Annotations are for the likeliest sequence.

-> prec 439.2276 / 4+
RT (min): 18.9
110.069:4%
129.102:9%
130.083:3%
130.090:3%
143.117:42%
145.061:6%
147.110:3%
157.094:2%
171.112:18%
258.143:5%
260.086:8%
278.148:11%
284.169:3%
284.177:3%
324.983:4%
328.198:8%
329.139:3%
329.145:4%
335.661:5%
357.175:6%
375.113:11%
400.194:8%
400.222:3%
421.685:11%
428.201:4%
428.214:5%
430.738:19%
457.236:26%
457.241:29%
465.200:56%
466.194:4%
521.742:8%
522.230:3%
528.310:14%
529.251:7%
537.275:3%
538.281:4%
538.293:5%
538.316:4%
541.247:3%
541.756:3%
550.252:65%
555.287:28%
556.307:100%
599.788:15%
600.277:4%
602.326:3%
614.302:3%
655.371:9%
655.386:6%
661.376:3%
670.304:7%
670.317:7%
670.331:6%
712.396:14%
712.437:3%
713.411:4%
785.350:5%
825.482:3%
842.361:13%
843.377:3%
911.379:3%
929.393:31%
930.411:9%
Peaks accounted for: immonium H (110.07); y1-H2O (129.10); y1-NH3 (130.08); int(GI-CO) (143.12); int(SG) (145.06); y1 (147.11); int(VG) (157.09); int(GI) (171.11); int(GIS) (258.14); int(SGD) (260.09); y5^2 (278.15); y2 (284.17); b4 (328.20); int(AGAQ[Deamidated]) (329.15); y6^2 (335.66); int(GAQ[Deamidated]V) (357.18); int(SGDD) (375.11); y12^3 (400.19); y8^2 (421.69); b5 (457.24); y9^2 (465.20); y10^2 (521.74); a6 (528.31); y5-H2O (537.28); b6-H2O (538.29); y11-H2O^2 (541.25); y11-H2O^2 isotope (541.76); y11^2 (550.25); y5 (555.29); b6 (556.31); y12^2 (599.79); b7 (655.37); y6 (670.32); b8 (712.40); b8 isotope (713.41); b9 (825.48); y8 (842.36); y8 isotope (843.38); y9-H2O (911.38); y9 (929.39); y9 isotope (930.41)
Leading candidate: KAGAQ[Deamidated]VVGISGDDPSSHK
Match confidence: 85%
Not ruled out: other [15%]
Chemical formula: C73H120N22O28; Measured neutral mass: 1752.881 Da

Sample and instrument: The sample was taken from Vitis vinifera. Sample details: material: leaf apoplastic fluid; extract: apoplastic proteins, methanol/ammonium acetate precipitated, in-gel trypsin digest. Cleavage enzyme: trypsin. Acquisition was done on TripleTOF 6600.